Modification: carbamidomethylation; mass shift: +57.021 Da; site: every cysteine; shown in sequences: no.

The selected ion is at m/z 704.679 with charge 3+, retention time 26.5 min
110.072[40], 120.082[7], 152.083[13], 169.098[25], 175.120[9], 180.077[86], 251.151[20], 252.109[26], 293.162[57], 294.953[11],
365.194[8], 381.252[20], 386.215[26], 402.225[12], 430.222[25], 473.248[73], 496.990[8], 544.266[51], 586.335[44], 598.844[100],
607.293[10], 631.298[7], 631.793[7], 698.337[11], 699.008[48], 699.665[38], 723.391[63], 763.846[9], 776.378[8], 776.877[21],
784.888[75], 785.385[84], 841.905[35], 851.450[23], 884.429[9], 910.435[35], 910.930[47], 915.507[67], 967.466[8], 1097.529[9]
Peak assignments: y1 +R 175.120 | y3 +PN 386.215 | y4 +S 473.248 | y5 +L 586.335 | y6 +H 723.391 | y7 +Q 851.450 | y14²⁺ 784.888 | y15²⁺ +N 841.905 | y16²⁺ +H 910.435 | y16³⁺ 607.293 | b1 +(ac)-H 180.077 | b2 +L 293.162 | b3 +H 430.222 | b4 +N 544.266 | b11²⁺ 631.298 | b13²⁺ +QH 763.846 | y14-NH3²⁺ 776.378 | a1 152.083 | a3 402.225 | prec-NH3³⁺ 699.008 | LH internal 251.151 | HN internal 252.109 | LHN internal 365.194 | imm. H 110.072 | imm. F 120.082 | y14²⁺+i 785.385 | y16²⁺+i 910.930
Suggested sequence: (ac)-HLHNPSSGQNFQHLSPNR
Certainty: 99%
Modified residues: acetylation on the N-terminus
Elemental formula: C90H134N32O28
Calculated mass: 2111.0045 Da
Explained intensity: 74%
Source protein: Ankyrin repeat domain-containing protein 55 (ANKRD55, Q3KP44)
Location: 537-554
Protein's organism: Homo sapiens
Precursor neutral mass: 2111.015 Da
Order not shown by the fragments: P5-F11, P16-N17

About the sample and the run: The material is from Homo sapiens. The protein sample was treated with trypsin for digestion. Fragment ions were generated by HCD.